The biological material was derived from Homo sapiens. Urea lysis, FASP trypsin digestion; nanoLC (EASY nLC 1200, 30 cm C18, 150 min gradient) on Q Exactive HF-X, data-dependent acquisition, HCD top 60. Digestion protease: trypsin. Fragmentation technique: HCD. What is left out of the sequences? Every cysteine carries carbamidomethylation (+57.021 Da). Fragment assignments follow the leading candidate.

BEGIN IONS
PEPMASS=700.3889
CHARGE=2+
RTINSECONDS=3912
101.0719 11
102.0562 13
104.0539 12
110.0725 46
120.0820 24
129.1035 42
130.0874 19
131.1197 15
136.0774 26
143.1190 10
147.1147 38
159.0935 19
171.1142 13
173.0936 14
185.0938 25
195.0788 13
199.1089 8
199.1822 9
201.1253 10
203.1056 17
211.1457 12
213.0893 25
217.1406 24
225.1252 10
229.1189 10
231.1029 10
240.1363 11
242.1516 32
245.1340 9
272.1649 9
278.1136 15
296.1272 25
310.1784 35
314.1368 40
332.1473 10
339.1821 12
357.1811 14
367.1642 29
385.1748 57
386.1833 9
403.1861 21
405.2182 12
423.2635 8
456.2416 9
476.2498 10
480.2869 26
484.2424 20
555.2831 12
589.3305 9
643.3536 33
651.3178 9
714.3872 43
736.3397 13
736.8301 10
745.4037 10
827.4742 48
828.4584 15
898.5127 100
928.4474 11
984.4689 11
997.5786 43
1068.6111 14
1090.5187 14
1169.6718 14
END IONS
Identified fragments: y1 = 147.1147; y2 = 310.1784; y3 = 423.2635; y4 = 480.2869; y5 = 643.3536; y6 = 714.3872; y7 = 827.4742; y8 = 898.5127; y9 = 997.5786; y10 = 1068.6111; y11 = 1169.6718; b2 = 231.1029; b3 = 332.1473; b4 = 403.1861; y1-18 = 129.1035; y1-17 = 130.0874; b2-18 = 213.0893; b3-18 = 314.1368; b4-18 = 385.1748; b5-18 = 484.2424; b6-18 = 555.2831; a1 = 102.0562; a2 = 203.1056; internal AV-28 = 143.1190; internal AV = 171.1142; internal TA = 173.0936; internal AVA = 242.1516; internal TAV = 272.1649; internal LAYG = 405.2182; imm. Y = 136.0774
Interpretation: ETTAVALAYGIYK
Assignment confidence: 0.99
PTMs: none; Chemical formula: C65H102N14O20; Calculated monoisotopic mass: 1398.7395 Da; Precursor error: +17.0 ppm; Observed mass: 1398.763 Da